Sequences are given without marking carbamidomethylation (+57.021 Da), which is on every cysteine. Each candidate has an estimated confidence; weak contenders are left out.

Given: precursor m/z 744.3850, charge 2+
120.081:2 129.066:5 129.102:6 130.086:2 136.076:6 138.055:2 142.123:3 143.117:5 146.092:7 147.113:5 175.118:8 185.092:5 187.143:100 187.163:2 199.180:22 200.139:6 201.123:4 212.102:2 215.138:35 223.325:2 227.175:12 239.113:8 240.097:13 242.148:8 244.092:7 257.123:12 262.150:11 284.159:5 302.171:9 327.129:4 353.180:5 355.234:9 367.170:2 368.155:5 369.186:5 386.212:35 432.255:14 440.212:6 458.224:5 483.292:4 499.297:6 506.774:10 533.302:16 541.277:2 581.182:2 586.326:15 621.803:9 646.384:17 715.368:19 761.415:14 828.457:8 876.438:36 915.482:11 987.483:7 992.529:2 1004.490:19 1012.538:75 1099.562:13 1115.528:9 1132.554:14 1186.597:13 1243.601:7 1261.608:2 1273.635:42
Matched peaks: y1 = 175.118, y4 = 386.212, y5 = 499.297, y6 = 586.326, y7 = 715.368, y8 = 828.457, y9 = 915.482, y10 = 1012.538, y10 2+ = 506.774, y11 = 1099.562, y12 = 1186.597, y13 = 1273.635, b2 = 215.138, b3 = 302.171, y4-NH3 = 369.186, y11-H2O 2+ = 541.277, b3-H2O = 284.159, b5-H2O = 458.224, a2 = 187.143, int. SP = 185.092, int. IS = 201.123, int. PGG = 212.102
Ranked matches: {"TISSSPSIESLPGGR": "very high"}
Calculated mass: 1486.7627 Da
Matched intensity: 55%
Residues the ladder does not order: T1-I2, P12-G14

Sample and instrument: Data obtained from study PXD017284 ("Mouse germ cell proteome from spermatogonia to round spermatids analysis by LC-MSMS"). The origin of the sample is Mus musculus. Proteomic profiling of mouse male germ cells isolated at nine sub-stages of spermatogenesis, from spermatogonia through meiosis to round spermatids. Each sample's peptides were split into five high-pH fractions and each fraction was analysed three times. Conditions of this sample: material: male germ cells; fraction: fraction 2. The sample was digested using trypsin. Mass spectrometer Q Exactive HF, fragmentation HCD.